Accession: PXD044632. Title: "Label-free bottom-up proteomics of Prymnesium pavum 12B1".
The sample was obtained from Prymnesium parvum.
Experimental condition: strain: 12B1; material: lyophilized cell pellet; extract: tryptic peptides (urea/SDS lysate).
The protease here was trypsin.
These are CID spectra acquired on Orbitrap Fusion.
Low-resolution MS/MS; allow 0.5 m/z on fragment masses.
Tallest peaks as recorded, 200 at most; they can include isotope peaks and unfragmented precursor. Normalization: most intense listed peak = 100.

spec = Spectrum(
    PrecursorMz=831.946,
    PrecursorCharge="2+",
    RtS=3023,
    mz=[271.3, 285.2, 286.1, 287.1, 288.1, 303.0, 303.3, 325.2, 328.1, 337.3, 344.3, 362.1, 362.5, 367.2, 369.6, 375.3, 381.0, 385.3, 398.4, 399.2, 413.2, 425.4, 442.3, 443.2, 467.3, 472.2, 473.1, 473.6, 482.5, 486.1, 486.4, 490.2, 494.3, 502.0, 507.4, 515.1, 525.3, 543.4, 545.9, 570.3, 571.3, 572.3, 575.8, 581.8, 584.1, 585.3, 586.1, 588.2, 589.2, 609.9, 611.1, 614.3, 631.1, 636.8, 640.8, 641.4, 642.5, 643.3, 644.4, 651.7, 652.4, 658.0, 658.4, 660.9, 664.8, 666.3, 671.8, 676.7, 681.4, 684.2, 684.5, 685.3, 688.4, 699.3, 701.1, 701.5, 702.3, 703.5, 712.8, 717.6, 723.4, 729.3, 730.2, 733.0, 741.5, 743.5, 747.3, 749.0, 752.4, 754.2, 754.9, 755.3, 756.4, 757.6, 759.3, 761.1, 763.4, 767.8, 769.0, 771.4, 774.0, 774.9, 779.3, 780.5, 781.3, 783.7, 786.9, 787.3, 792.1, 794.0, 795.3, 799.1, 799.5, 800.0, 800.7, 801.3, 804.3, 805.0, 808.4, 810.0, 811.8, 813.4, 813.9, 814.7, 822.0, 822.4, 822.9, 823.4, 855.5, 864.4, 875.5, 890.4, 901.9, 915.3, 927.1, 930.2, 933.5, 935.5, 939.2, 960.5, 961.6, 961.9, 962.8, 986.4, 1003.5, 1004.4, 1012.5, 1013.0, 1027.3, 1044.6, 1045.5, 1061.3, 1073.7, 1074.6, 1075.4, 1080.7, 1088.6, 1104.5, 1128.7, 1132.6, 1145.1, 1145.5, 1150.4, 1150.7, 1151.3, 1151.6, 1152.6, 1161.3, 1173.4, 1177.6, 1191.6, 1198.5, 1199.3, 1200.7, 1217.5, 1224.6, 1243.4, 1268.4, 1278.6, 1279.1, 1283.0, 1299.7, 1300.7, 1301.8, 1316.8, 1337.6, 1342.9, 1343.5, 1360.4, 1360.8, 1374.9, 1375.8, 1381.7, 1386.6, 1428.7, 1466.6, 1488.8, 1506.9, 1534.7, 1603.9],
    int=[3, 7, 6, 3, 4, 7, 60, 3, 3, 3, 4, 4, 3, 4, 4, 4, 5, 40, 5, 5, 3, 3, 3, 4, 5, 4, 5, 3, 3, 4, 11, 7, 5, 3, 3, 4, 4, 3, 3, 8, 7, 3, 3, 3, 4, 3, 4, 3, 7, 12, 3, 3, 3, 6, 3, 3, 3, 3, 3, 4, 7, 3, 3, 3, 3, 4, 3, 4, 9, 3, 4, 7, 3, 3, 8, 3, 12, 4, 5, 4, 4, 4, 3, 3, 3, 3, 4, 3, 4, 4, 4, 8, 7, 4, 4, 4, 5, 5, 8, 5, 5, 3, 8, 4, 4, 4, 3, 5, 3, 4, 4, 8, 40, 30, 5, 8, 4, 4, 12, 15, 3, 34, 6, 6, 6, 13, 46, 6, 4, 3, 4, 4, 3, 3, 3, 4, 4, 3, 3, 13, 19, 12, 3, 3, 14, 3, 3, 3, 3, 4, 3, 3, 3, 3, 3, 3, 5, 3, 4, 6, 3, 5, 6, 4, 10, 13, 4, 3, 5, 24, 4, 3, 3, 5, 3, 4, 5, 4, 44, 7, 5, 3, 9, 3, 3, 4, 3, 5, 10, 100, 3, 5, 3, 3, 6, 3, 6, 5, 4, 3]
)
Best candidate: RIDTPPQPQVIDQR
Match probability: 0.95
Modified residues: none | Elemental formula: C71H119N23O23 | Calculated mass: 1661.8849 Da | Source protein: Uncharacterized protein (AB1Y20_007492, A0AB34IVK8) | Protein positions: 208-221 | Taxon: Prymnesium parvum | Precursor neutral mass: 1661.877 Da | Residues whose order the peaks leave open: I2-D3, P5-Q7, P8-V10, I11-D12, Q13-R14
Identified fragments:
y2 303.3
b3 385.3
b4 486.4
b7 808.4
parent-H2O^2+ 822.9
y7 855.5
b10 1132.6
y10 1177.6
y11 1278.6
b12 1360.8
y13 1506.9